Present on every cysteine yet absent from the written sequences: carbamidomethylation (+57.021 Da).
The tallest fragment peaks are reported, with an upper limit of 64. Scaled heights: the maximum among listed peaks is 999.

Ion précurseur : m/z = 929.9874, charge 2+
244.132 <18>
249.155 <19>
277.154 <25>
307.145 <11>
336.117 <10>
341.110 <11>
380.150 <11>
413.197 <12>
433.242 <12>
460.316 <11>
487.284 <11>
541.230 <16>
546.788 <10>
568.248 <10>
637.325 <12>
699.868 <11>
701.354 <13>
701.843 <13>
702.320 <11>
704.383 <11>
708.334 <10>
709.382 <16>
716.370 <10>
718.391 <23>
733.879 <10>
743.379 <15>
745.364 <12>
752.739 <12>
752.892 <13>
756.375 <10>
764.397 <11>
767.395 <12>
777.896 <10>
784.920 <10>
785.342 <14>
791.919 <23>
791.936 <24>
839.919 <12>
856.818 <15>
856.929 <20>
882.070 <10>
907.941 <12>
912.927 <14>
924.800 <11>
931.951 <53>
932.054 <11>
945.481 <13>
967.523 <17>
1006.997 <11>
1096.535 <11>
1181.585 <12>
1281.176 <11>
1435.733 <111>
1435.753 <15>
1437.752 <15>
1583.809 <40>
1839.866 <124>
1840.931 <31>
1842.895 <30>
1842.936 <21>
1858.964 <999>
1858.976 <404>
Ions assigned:
- 244.13: y2-H2O
- 249.16: a2
- 277.15: b2
- 546.79: b9++
- 709.38: b12-NH3++
- 767.40: y6
- 791.92: y13++
- 856.93: b14++
- 967.52: y8
- 1096.54: y9
- 1435.73: y12
- 1858.96: precursor
Possible identities:
#1 LYFPNKESLQLTYDK | 0.90
Modifications: none
Elemental formula: C87H131N19O26
Error: +4.8 ppm
Explained intensity: 51%
Bonds covered: 6 of 14
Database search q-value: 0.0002
Protein: Uncharacterized protein (D1632_04400, A0A3M7LFU8)
Protein's organism: Chryseobacterium nematophagum
Precursor neutral mass: 1857.960 Da

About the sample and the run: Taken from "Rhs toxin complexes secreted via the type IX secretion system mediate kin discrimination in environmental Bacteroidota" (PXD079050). The sample analysed here came from Chryseobacterium nematophagum. Recorded for this sample: material: culture supernatant (secreted proteins); time: overnight culture; extract: TCA precipitation. Proteins were digested with trypsin. Tandem mass spectra were obtained on timsTOF HT.